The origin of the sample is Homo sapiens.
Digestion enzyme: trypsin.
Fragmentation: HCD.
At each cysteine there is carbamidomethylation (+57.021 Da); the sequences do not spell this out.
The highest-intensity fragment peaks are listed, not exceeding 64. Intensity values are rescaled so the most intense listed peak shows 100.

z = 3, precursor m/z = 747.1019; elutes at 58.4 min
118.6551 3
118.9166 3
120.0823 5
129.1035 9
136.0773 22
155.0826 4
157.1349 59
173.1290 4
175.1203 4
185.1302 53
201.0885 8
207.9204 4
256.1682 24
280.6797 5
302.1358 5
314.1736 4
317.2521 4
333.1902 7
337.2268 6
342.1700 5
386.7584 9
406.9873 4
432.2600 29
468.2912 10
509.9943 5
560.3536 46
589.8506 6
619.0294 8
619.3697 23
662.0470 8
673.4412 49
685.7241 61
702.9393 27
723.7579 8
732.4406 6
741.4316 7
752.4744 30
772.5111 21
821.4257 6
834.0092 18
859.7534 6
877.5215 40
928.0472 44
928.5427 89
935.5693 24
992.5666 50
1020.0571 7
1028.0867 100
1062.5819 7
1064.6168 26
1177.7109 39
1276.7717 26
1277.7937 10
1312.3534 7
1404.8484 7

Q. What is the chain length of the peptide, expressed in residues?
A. 20 residues long.

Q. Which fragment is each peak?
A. 1028.0867 = y18(2+), 928.5427 = y16(2+) 13C, 685.7241 = y18(3+), 157.1349 = a2, 185.1302 = b2, 992.5666 = y17(2+), 673.4412 = y6, 560.3536 = y5, 928.0472 = y16(2+), 877.5215 = y15(2+), 1177.7109 = y10, 752.4744 = y13(2+), 432.2600 = y4, 702.9393 = y12(2+), 1276.7717 = y11, 1064.6168 = y9, 256.1682 = b3, 935.5693 = y8, 136.0773 = Y immonium, 772.5111 = y7, 834.0092 = y14(2+), 468.2912 = y8(2+), 386.7584 = y7(2+), 662.0470 = y17(3+), 201.0885 = int. AE, 741.4316 = parent-NH3(3+), 333.1902 = y3, 1062.5819 = b10, 337.2268 = y6(2+), 280.6797 = y5(2+), 302.1358 = int. AET, 175.1203 = y1, 314.1736 = int. LAE

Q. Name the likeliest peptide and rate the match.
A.
1. ALAETSYVKVLEYVIKVSAR (prob. 0.99)